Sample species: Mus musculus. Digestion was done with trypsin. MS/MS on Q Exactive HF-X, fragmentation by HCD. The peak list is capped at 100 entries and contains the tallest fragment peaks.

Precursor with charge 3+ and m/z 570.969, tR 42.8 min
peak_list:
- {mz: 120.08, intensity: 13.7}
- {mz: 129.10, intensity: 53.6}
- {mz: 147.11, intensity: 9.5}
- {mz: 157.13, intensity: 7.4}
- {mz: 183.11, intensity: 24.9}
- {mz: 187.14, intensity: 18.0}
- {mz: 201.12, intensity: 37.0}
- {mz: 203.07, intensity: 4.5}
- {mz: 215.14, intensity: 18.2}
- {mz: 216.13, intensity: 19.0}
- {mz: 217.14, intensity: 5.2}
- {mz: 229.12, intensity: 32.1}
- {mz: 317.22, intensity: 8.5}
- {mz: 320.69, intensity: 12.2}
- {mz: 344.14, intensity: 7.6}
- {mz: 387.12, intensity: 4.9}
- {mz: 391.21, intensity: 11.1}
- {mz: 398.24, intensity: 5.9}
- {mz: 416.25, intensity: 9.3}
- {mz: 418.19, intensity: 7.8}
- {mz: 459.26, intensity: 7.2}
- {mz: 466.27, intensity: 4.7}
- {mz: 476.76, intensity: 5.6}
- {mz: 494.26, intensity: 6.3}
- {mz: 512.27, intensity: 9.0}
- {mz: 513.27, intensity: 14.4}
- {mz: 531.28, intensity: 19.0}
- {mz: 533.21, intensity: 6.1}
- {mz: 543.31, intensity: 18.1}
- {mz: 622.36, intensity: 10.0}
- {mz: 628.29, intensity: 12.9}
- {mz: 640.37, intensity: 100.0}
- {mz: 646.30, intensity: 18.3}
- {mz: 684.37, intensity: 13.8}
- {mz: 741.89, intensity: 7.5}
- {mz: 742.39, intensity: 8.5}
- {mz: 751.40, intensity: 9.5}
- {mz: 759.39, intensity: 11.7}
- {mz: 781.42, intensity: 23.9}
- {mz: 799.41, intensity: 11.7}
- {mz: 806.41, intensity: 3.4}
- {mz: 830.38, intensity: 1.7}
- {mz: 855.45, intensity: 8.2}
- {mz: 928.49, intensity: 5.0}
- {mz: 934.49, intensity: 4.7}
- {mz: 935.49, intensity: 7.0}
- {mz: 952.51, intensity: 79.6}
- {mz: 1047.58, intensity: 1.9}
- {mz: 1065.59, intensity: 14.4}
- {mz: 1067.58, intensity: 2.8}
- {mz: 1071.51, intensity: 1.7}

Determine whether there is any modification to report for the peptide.
None to report.

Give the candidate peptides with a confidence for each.
* LDDSSKLPSQPPEGLK (prob. 0.99)

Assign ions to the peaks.
129.10  y1-H2O
147.11  y1
201.12  a2
203.07  DS internal
216.13  SK internal
217.14  SK internal isotope
229.12  b2
317.22  y3
320.69  y6²⁺
344.14  b3
416.25  SSKL internal
418.19  DSSK internal
476.76  y9²⁺
494.26  PPEGL internal
543.31  y5
622.36  y6-H2O
628.29  b6-H2O
640.37  y6
646.30  b6
741.89  y14²⁺
742.39  y14²⁺ isotope
751.40  y7-NH3
759.39  b7
799.41  y15²⁺
855.45  y8
934.49  y9-H2O
935.49  y9-NH3
952.51  y9
1047.58  y10-H2O
1065.59  y10

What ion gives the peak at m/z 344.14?
For m/z 344.14, the assignment is b3: the first 3 residues (LDD), charge 1+.

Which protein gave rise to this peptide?
Zinc finger protein 609 (Znf609, Q8BZ47), residues 1085 to 1100 (other genes whose proteins hold it: 1).

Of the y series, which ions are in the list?
y1, y3, y5, y6, y8, y9, y10, y14 and y15.

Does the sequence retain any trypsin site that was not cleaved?
Yes, 1: after K6.